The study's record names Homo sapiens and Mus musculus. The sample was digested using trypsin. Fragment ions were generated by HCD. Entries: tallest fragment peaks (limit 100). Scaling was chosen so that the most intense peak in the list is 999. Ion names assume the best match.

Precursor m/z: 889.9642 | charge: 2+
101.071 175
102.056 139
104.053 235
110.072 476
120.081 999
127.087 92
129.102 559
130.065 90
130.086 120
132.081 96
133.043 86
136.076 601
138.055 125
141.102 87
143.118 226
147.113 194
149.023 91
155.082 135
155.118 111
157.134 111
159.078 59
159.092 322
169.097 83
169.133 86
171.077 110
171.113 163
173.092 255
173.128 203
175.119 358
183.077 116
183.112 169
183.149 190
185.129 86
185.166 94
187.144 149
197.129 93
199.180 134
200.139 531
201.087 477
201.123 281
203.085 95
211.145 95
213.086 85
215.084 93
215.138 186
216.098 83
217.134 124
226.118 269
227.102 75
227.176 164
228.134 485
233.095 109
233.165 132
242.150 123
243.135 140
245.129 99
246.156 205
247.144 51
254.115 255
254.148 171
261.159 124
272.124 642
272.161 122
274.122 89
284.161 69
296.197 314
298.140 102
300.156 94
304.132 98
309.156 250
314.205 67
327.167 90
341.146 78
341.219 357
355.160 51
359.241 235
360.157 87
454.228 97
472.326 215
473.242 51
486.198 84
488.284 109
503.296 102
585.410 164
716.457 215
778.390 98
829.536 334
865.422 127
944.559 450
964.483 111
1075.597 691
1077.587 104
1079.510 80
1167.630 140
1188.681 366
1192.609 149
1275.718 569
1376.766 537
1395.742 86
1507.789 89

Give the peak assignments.
y1 (175.12); y2 (246.16); y3 (359.24); y4 (472.33); y5 (585.41); y6 (716.46); y7 (829.54); y8 (944.56); y9 (1075.60); y10 (1188.68); y11 (1275.72); y12 (1376.77); y13 (1507.79); b2 (201.09); b3 (272.12); b2-H2O (183.08); b3-H2O (254.12); b5-H2O (486.20); a1 (102.06); a2 (173.09); int AAM (274.12); int AMT (304.13); int LMD (360.16); int LMDL (473.24); imm(M) (104.05)

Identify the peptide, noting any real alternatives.
#1 EAAMTSLMDLMLLLAR - 99%

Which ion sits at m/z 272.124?
The peak at m/z 272.124 comes from b3, that is, the first 3 residues (EAA), charge 1+.

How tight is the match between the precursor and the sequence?
The m/z calculates to 889.9643, so the error is -0.1 ppm.